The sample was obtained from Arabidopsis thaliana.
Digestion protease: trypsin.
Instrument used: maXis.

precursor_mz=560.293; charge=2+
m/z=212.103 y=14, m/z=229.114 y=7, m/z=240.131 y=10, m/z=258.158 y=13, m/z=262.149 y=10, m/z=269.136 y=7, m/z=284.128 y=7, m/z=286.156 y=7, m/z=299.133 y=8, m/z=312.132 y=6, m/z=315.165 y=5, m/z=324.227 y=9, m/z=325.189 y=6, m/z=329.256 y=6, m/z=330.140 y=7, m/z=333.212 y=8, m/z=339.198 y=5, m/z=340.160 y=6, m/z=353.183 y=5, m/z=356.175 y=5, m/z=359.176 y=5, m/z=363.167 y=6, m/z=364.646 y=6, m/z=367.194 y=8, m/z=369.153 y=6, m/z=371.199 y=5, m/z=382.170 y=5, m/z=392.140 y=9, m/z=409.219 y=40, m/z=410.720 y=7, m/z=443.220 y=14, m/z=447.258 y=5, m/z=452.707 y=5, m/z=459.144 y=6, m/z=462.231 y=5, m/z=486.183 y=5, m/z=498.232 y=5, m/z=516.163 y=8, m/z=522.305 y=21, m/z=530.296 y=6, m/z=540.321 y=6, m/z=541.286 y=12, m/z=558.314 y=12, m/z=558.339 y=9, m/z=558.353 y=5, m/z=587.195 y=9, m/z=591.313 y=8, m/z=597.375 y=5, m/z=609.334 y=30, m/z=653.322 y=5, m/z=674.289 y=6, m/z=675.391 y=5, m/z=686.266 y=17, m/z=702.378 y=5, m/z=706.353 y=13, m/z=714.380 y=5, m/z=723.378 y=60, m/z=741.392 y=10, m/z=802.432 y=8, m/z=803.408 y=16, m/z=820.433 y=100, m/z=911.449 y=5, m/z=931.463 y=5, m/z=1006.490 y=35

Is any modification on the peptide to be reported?
The answer is no.

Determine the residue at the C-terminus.
Residue: arginine (R).

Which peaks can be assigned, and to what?
mz,ion
212.103,internal PN
262.149,y2
299.133,internal PNS
315.165,internal NSL
353.183,y6-H2O^2+
409.219,y3
410.720,y7^2+
462.231,internal NSLF
522.305,y4
609.334,y5
706.353,y6-NH3
723.378,y6
802.432,y7-H2O
803.408,y7-NH3
820.433,y7
931.463,y8-H2O
1006.490,y9

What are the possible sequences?
LGEPNSLFSR (confidence 99%)

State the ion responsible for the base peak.
m/z: 820.433 | Ion: y7 | Description: the last 7 residues (PNSLFSR), charge 1+

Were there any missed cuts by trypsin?
No missed cleavages.